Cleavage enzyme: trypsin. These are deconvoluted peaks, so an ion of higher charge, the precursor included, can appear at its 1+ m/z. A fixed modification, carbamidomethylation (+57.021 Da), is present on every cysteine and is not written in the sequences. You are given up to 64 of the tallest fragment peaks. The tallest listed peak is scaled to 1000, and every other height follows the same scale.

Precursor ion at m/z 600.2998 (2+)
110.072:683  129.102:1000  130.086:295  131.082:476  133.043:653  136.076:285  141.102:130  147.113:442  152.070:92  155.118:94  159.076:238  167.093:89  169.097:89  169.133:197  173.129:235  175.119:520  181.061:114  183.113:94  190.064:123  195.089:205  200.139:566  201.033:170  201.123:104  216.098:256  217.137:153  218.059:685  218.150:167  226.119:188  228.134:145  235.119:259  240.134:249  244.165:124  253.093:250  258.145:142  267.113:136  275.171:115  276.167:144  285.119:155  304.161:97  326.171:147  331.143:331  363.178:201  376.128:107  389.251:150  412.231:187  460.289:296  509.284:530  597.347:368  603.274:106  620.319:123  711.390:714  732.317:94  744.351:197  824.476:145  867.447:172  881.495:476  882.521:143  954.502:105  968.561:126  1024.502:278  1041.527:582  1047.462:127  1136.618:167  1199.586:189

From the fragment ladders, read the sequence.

With a charge of 2+, the precursor at m/z 600.2998 amounts to 1198.585 Da as a neutral molecule.

For the y series, read from the C-terminus and start from water plus a proton (19.018):
y1 175.119: +156.101 = R
y2 276.167: +101.048 = T
y3 389.251: +113.084 = L/I
y4 460.289: +71.038 = A
y5 597.347: +137.058 = H
y6 711.390: +114.043 = N
y7 824.476: +113.086 = L/I
y8 881.495: +57.019 = G
y9 1041.527: +160.032 = C(+57.02)
From: last y ion; to: whole peptide (MH+); difference: 158.07 = possibly A + S, or G + T

b series, N-terminal residue first, counted from a proton (1.007):
b2 159.076: +158.069 = possibly A + S, or G + T
b4 376.128: +217.052 = possibly C(+57.02) + G

These steps get as far as [158.069 Da]CGLNHALTR, leaving the gaps open. Read L as L or I.

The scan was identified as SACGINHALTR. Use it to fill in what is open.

158.069 Da is SA, whose residues add up to 158.069.
Its calculated mass is 1198.588 Da, and the precursor gives 1198.585.

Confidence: confident, 99%
Annotation:
110.072: immonium H
131.082: a_2
133.043: immonium C(cam)
159.076: b_2
175.119: y_1
276.167: y_2
331.143: internal CGI
376.128: b_4
389.251: y_3
460.289: y_4
597.347: y_5
711.390: y_6
824.476: y_7
881.495: y_8
1024.502: y_9-NH3
1041.527: y_9